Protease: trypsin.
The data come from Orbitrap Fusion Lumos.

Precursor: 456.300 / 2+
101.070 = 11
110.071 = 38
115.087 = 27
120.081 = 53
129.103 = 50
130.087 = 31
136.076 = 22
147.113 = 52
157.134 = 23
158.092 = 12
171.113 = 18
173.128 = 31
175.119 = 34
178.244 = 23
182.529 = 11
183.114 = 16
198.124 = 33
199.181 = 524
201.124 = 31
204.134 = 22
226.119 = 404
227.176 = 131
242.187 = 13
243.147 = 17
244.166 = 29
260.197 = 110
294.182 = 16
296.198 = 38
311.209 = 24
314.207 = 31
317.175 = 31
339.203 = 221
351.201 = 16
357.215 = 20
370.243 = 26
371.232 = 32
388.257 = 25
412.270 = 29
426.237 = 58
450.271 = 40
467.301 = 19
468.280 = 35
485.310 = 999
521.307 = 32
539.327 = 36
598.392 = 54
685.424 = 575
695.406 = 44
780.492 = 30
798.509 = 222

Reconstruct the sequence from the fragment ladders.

The 2+ precursor ion, m/z 456.300, has neutral mass 910.585 Da.

y series, reading in from the C-terminus, initial value water plus a proton (19.018):
y1 147.113: +128.095 = K
y2 260.197: +113.084 = L/I
y3 388.257: +128.060 = Q
y4 485.310: +97.053 = P
y5 598.392: +113.082 = L/I
y6 685.424: +87.032 = S
y7 798.509: +113.085 = L/I
Difference between MH+ and the last y ion: 113.08 = L/I

b fragments, read from the N-terminus, starting with one proton (1.007):
b2 227.176: +226.169 = a gap consistent with L/I + L/I
b3 314.207: +87.031 = S

Calculated mass 910.585 Da; matched peptide ILSLPQIK. Telling L from I takes more than these masses.

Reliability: 0.99
Peak labels: 147.113 [y1] | 260.197 [y2] | 388.257 [y3] | 485.310 [y4] | 598.392 [y5] | 685.424 [y6] | 798.509 [y7] | 227.176 [b2] | 314.207 [b3] | 129.103 [y1-H2O] | 130.087 [y1-NH3] | 242.187 [y2-H2O] | 370.243 [y3-H2O] | 371.232 [y3-NH3] | 467.301 [y4-H2O] | 468.280 [y4-NH3] | 780.492 [y7-H2O] | 296.198 [b3-H2O] | 199.181 [a2] | 173.128 [LS-CO internal] | 183.114 [LS-H2O internal] | 198.124 [PQ-CO internal] | 201.124 [LS internal] | 226.119 [PQ internal] | 339.203 [LPQ internal] | 426.237 [SLPQ internal] | 101.070 [imm. Q]